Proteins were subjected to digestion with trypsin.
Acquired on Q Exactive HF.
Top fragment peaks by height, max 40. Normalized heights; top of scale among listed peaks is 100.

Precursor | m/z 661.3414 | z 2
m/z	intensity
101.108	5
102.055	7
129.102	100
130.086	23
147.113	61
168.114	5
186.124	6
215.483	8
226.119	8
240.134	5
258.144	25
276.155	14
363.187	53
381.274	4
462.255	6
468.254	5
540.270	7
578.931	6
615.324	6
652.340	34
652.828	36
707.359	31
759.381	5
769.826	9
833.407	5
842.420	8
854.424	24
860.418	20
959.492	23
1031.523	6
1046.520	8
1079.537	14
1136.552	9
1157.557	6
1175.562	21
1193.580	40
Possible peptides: not identified